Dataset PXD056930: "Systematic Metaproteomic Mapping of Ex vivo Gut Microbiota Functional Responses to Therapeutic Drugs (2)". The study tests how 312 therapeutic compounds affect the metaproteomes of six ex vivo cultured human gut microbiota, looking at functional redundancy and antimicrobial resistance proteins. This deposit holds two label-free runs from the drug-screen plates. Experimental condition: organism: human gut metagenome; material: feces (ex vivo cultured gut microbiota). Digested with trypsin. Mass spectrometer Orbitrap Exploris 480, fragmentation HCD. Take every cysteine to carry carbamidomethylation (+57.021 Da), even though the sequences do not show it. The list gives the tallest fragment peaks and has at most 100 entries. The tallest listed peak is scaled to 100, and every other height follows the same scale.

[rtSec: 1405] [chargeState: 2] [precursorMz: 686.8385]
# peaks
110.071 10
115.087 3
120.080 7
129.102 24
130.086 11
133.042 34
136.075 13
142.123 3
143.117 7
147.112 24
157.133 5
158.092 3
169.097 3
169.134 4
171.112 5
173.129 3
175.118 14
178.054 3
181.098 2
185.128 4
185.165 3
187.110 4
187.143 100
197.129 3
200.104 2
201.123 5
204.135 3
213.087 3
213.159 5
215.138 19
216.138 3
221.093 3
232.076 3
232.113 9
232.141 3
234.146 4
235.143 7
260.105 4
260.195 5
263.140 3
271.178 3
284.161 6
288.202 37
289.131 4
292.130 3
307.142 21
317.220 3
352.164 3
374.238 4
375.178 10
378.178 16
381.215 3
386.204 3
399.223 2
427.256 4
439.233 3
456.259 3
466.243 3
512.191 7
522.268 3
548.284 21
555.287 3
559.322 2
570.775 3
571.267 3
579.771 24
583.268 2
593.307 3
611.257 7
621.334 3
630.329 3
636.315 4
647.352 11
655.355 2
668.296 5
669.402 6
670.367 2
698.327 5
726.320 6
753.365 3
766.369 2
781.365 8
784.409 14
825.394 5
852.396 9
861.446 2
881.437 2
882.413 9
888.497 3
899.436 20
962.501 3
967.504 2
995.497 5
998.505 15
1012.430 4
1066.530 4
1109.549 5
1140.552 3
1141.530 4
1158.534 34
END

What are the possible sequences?
TICVDHVGIACK
Certainty: 99%
Competing matches: none

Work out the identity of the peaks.
110.071 immonium H | 129.102 y1-H2O | 130.086 y1-NH3 | 133.042 immonium C(cam) | 143.117 int. GI-CO | 147.112 y1 | 157.133 int. IA-CO | 171.112 int. GI | 185.128 int. IA | 187.143 a2 | 197.129 b2-H2O | 215.138 b2 | 232.076 int. AC | 232.113 int. CV-CO | 260.105 int. CV | 289.131 y2-H2O | 307.142 y2 | 378.178 y3 | 512.191 int. CVDH | 548.284 y5 | 579.771 y10++ | 630.329 y6-NH3 | 636.315 y11++ | 647.352 y6 | 698.327 a6 | 726.320 b6 | 784.409 y7 | 825.394 b7 | 882.413 b8 | 899.436 y8 | 967.504 a9 | 995.497 b9 | 998.505 y9 | 1066.530 b10 | 1158.534 y10

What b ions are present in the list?
b2, b6, b7, b8, b9 and b10.